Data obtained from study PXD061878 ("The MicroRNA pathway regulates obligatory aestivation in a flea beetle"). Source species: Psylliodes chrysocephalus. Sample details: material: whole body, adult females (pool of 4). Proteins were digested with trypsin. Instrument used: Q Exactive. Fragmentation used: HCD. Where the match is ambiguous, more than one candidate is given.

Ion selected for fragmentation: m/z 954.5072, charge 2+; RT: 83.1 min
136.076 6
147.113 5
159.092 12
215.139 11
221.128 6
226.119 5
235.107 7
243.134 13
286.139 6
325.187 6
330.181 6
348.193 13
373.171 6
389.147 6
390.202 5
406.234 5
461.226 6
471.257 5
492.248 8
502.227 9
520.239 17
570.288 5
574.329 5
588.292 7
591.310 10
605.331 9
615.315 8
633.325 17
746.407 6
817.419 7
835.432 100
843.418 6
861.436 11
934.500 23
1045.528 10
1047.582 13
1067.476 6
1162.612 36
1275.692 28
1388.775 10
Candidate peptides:
- LGDSFLIDLVPFGGASATK: confident
Chemical formula: C88H138N20O27
Theoretical neutral mass: 1907.0040 Da
Precursor error: -2.2 ppm
Explained intensity: 76%
Cleavages seen: 11 of 18
Observed mass: 1907.000 Da
Order not fixed by the main ion series: L1-D3, P11-F12, G13-A15, S16-T18
Interpreted peaks:
136.076 6 ?
147.113 5 y1
159.092 12 ?
215.139 11 ?
221.128 6 ?
226.119 5 ?
235.107 7 int SF
243.134 13 ?
286.139 6 b3
325.187 6 ?
330.181 6 int SFL-H2O
348.193 13 int SFL
373.171 6 b4
389.147 6 ?
390.202 5 ?
406.234 5 y4
461.226 6 ?
471.257 5 ?
492.248 8 a5
502.227 9 b5-H2O
520.239 17 b5
570.288 5 ?
574.329 5 ?
588.292 7 ?
591.310 10 y7
605.331 9 a6
615.315 8 b6-H2O
633.325 17 b6
746.407 6 b7
817.419 7 y9-H2O
835.432 100 y9
843.418 6 b8-H2O
861.436 11 b8
934.500 23 y10
1045.528 10 ?
1047.582 13 y11
1067.476 6 ?
1162.612 36 y12
1275.692 28 y13
1388.775 10 y14